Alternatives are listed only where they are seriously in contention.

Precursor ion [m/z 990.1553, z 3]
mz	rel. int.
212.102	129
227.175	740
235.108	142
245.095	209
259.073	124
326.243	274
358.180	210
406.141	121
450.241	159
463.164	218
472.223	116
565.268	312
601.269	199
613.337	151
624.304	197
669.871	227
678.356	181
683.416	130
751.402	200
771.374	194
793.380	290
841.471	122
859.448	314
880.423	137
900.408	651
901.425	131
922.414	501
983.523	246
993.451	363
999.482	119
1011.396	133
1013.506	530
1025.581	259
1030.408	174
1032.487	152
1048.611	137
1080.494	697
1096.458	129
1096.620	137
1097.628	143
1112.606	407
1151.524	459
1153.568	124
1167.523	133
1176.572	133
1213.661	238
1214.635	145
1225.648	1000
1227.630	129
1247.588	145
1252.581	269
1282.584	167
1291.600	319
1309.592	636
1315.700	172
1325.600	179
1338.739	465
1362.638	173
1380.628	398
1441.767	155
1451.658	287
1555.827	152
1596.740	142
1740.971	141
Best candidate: ILVP(+15.99)M(+15.99)INEGIEIYAAGTASAEDIDTAMK, 99%
Modified residues: oxidation on P4 and oxidation on M5; Precursor error: -0.5 ppm; Bonds covered: 15 of 27; Taxon: Pseudoramibacter alactolyticus; Precursor neutral mass: 2967.444 Da
Fragment ions: 227.175 is b2 | 235.108 is int(YA) | 326.243 is b3 | 450.241 is y4 | 565.268 is y5 | 678.356 is y6 | 793.380 is y7 | 922.414 is y8 | 993.451 is y9 | 1080.494 is y10 | 1112.606 is b10 | 1151.524 is y11 | 1252.581 is y12 | 1291.600 is y13-18 | 1309.592 is y13 | 1362.638 is y14-18 | 1380.628 is y14 | 1451.658 is y15 | 1596.740 is y16-18

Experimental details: Organisms in this study: Anaerostipes caccae and Pseudoramibacter alactolyticus. Recorded for this sample: material: cells; time: mid-exponential phase. The proteins underwent trypsin digestion. Run on Q Exactive, fragmented with HCD.